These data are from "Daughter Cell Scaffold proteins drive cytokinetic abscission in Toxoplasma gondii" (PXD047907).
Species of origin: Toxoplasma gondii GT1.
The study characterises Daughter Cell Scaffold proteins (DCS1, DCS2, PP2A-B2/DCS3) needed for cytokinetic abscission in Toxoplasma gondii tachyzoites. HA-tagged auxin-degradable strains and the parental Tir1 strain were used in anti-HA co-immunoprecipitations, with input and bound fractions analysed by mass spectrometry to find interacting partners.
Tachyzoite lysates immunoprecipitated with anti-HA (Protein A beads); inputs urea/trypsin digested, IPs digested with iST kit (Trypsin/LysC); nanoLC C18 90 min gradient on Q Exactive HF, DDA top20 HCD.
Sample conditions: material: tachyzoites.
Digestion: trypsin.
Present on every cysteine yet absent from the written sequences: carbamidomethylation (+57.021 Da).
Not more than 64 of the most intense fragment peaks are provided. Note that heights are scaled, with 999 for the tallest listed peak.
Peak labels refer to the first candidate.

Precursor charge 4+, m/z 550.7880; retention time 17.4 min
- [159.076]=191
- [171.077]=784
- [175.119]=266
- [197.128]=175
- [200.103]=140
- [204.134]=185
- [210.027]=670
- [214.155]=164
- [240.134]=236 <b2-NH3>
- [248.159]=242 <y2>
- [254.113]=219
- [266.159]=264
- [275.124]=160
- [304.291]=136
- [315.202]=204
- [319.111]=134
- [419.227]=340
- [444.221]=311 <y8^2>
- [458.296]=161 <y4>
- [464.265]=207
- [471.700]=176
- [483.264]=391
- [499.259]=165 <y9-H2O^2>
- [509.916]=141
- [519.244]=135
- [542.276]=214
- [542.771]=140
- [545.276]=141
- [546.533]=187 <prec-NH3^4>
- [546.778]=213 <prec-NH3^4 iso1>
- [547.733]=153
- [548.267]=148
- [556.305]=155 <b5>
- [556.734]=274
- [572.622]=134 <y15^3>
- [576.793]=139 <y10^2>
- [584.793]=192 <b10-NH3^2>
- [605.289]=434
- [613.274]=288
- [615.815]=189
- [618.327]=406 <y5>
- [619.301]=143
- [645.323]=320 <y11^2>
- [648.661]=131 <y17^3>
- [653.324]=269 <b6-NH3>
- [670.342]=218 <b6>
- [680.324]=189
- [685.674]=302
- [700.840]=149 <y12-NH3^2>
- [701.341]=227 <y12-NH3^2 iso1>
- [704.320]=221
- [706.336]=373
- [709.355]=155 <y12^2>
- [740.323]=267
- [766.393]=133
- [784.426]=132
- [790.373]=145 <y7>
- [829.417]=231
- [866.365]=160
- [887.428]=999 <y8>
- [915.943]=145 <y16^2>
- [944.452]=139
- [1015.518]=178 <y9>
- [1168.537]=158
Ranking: {"KQIDANLQHHKPGDCPLTK": 0.99}
Precursor mass error: +0.5 ppm | Matched intensity: 37% | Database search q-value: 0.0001 | Order not fixed by the main ion series: K1-Q2, G13-D14, P16-L17, T18-K19